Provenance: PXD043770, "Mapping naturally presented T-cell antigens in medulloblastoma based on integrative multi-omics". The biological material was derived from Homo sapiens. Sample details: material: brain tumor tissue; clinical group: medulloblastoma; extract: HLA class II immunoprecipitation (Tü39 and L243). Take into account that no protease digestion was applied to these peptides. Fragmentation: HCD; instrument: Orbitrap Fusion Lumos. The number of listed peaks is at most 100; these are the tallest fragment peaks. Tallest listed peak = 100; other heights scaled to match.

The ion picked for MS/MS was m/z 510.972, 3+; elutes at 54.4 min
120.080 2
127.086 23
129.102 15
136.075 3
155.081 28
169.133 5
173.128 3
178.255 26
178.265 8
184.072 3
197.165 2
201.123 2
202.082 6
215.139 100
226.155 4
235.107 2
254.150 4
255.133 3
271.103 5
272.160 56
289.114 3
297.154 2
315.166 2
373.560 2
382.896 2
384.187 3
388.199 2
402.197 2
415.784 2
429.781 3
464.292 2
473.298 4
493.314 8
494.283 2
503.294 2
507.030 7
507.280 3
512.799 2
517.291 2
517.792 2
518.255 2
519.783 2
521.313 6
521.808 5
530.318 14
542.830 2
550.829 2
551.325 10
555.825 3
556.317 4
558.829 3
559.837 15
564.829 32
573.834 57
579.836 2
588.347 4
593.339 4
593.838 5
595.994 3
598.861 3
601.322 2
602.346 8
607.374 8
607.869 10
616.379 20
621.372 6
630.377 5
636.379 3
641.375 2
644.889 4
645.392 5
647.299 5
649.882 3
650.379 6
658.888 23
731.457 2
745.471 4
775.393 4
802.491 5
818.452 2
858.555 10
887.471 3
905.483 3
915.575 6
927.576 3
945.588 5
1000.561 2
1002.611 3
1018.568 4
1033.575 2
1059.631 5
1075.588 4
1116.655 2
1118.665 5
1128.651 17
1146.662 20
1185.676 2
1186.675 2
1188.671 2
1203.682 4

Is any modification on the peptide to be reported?
No, none.

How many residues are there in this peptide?
14 residues long.

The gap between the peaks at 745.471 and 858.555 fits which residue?
Gap of 113.084 observed, consistent with residue mass 113.084 for leucine or isoleucine (L/I).

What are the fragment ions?
215.139	y(2)
272.160	y(3)
745.471	b(6)
858.555	b(7)
429.781	b(7)^2+
945.588	b(8)
473.298	b(8)^2+
1059.631	b(9)
530.318	b(9)^2+
1146.662	b(10)
573.834	b(10)^2+
630.377	b(11)^2+
658.888	b(12)^2+
254.150	y(3)-H2O
169.133	b(3)-H2O^2+
927.576	b(8)-H2O
464.292	b(8)-H2O^2+
521.313	b(9)-H2O^2+
521.808	b(9)-NH3^2+
1128.651	b(10)-H2O
564.829	b(10)-H2O^2+
621.372	b(11)-H2O^2+
649.882	b(12)-H2O^2+
650.379	b(12)-NH3^2+
1118.665	a(10)
127.086	GP-CO internal
155.081	GP internal
173.128	LS-CO internal
184.072	SN-H2O internal
201.123	LS internal
202.082	SN internal
235.107	YA internal
271.103	SNS-H2O internal
289.114	SNS internal
402.197	LSNS internal
136.075	immonium Y

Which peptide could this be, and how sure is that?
{"KILRYALSNSIGPV": "99%"}
Another precursor seems to contribute: EKGTQGKIVDLVKELDRD [z=4] - b(3) 315.166, y(4) 518.255, y(5) 647.299, y(6) 775.393